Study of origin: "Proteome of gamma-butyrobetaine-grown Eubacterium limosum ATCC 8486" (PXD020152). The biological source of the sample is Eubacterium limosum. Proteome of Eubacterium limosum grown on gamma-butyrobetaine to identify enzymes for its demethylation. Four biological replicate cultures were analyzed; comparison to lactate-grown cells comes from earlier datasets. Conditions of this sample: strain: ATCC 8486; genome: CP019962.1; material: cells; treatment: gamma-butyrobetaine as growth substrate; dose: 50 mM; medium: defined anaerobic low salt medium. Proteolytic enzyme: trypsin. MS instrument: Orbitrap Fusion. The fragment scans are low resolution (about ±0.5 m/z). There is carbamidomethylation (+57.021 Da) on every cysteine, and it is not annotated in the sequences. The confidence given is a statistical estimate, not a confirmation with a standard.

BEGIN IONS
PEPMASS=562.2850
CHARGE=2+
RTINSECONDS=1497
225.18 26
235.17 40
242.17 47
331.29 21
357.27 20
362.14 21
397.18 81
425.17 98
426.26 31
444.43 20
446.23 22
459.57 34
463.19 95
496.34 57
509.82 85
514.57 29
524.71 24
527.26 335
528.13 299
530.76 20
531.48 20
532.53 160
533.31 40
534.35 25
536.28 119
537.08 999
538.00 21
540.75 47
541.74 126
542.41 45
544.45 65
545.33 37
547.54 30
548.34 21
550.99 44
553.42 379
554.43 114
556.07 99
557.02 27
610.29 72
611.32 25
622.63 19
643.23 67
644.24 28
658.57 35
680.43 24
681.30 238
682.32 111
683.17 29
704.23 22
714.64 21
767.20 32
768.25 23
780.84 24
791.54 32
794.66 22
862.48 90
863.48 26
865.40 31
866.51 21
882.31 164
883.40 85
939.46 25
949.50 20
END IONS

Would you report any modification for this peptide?
No, none to report.

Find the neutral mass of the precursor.
It is 1122.555 Da, since (m/z − 1.00728) × 2 gives that value.

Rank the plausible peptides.
EEAIAFTSQK
How sure: 99%

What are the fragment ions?
362.14 -> y3 | 463.19 -> y4 | 610.29 -> y5 | 681.30 -> y6 | 865.40 -> y8 | 446.23 -> y4-NH3 | 425.17 -> b4-H2O | 496.34 -> b5-H2O | 643.23 -> b6-H2O | 553.42 -> p-H2O++ | 426.26 -> b4-H2O 13C | 611.32 -> y5 13C | 644.24 -> b6-H2O 13C | 682.32 -> y6 13C | 866.51 -> y8 13C

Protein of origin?
G5 domain-containing protein (B2M23_18715, A0AAC9QXJ2), residues 245 to 254.

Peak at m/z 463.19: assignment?
The peak at m/z 463.19 belongs to y4, i.e. the last 4 residues (TSQK), charge 1+.

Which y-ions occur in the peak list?
y3, y4, y5, y6 and y8.